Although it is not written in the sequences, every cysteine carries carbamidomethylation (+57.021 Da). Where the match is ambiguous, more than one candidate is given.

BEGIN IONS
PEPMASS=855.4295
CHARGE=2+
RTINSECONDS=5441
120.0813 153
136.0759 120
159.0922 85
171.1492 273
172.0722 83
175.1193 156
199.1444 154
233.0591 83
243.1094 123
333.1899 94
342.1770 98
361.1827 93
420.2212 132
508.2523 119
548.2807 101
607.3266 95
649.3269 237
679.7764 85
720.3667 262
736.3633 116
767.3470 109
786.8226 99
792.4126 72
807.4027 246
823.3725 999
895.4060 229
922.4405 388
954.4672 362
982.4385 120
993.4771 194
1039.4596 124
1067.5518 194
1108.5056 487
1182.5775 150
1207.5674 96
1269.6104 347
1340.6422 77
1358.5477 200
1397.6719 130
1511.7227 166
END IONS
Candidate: VVNGASDLFAEVFGER (99%)
Modifications: none | Molecular formula: C76H116N20O25 | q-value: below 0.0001 | Protein match: Translation Initiation Inhibitor (Esi_0066_0076, D8LRH0) | Position in protein: 127-142 | Taxon: Ectocarpus siliculosus
Fragment annotation:
  175.1193 y1
  361.1827 y3
  508.2523 y4
  607.3266 y5
  736.3633 y6
  807.4027 y7
  954.4672 y8
  1067.5518 y9
  1182.5775 y10
  1269.6104 y11
  1340.6422 y12
  1397.6719 y13
  1511.7227 y14
  199.1444 b2
  171.1492 a2
  243.1094 int. NGA
  342.1770 int. VNGA
  120.0813 imm F

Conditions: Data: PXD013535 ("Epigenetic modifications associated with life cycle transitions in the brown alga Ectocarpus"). Species: Ectocarpus siliculosus. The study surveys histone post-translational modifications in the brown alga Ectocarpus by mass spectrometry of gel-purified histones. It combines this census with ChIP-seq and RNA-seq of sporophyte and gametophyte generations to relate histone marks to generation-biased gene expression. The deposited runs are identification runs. Experimental condition: strain: Ec32; material: histones from isolated nuclei; extract: acid-extracted histones, SDS-PAGE gel band, protease digest. Proteolysis was carried out with trypsin. MS/MS on Q Exactive HF-X, fragmentation by HCD.